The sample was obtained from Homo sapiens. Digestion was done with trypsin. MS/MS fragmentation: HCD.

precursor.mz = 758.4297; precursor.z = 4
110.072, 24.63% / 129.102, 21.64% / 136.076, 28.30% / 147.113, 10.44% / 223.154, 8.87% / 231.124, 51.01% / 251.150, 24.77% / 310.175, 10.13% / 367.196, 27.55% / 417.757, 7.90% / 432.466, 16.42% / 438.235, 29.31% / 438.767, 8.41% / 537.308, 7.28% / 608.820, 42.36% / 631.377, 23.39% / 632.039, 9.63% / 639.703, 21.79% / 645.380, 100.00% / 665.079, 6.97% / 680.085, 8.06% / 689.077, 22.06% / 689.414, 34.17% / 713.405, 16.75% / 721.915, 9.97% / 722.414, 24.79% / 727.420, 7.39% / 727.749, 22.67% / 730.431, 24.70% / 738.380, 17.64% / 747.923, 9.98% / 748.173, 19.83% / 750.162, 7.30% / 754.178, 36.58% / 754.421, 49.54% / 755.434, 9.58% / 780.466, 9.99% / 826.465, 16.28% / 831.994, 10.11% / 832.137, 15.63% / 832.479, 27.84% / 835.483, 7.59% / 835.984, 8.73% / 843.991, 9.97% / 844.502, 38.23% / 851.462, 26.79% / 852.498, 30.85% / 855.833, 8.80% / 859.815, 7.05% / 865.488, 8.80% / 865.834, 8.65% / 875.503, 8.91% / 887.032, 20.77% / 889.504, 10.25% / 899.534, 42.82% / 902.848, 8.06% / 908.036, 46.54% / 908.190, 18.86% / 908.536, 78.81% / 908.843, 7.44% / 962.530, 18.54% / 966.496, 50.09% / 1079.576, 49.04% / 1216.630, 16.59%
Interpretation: RLRFFREVLLEVQKHLDLSNVAGYK
Est. probability: 99%
PTMs: none; Theoretical neutral mass: 3029.6927 Da; Precursor error: -1.0 ppm; Share of listed intensity explained: 53%; Organism: Homo sapiens; Order not fixed by the main ion series: R1-R6, E7-E11, V12-Q13, S19-N20
Ion assignments: 110.072 imm H; 129.102 y1-H2O; 136.076 imm Y; 147.113 y1; 223.154 internal-HL-CO; 251.150 internal-HL; 310.175 y2; 367.196 y3; 438.235 y4; 438.767 b6++; 537.308 y5; 608.820 y11++; 689.077 b16+++; 689.414 b16+++ iso1; 721.915 b11-NH3++; 727.420 b17+++; 730.431 b11++; 738.380 y7; 754.178 precursor-NH3++++; 832.137 b20+++; 835.483 b13-NH3++; 835.984 b13-NH3++ iso1; 843.991 b13++; 851.462 y8; 899.534 b14-NH3++; 908.036 b14++; 908.536 b14++ iso1; 966.496 y9; 1079.576 y10; 1216.630 y11